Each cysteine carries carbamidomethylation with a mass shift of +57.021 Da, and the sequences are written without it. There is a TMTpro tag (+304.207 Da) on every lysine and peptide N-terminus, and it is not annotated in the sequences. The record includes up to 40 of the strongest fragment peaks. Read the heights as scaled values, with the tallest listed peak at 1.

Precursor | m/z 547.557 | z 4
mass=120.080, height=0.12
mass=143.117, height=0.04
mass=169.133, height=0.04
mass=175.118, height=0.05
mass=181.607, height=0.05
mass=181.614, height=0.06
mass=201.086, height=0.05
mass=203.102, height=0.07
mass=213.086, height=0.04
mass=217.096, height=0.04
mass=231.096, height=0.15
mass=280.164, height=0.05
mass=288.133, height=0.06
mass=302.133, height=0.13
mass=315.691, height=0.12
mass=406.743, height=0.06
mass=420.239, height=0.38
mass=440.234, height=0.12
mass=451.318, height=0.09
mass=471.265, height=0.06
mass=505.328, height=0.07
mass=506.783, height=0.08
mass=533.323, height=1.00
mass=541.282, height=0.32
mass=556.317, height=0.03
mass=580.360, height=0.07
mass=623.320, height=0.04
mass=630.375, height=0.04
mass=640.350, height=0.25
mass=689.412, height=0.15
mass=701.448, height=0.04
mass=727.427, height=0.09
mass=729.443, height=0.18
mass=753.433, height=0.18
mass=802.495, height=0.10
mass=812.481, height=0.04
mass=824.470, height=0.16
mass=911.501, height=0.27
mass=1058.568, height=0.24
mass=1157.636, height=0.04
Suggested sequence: DLPVTEAVFSALVTGHAR
Conf.: secure, 99%
Molecular formula: C92[13C]7H160N24[15N]2O29 | Matched intensity: 77% | Cleavages seen: 13 of 17
Peak annotations: 175.118 is y1 | 440.234 is y4 | 541.282 is y5 | 640.350 is y6 | 753.433 is y7 | 824.470 is y8 | 911.501 is y9 | 1058.568 is y10 | 1157.636 is y11 | 420.239 is b1 | 533.323 is b2 | 630.375 is b3 | 729.443 is b4 | 623.320 is y6-17 | 812.481 is b5-18 | 505.328 is a2 | 701.448 is a4 | 201.086 is int(EA) | 203.102 is int(TE-28) | 213.086 is int(TE-18) | 231.096 is int(TE) | 302.133 is int(TEA) | 120.080 is imm. F

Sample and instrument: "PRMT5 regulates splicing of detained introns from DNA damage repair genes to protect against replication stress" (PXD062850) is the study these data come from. Origin (species): Homo sapiens. enzyme=trypsin. These are HCD spectra acquired on Orbitrap Eclipse.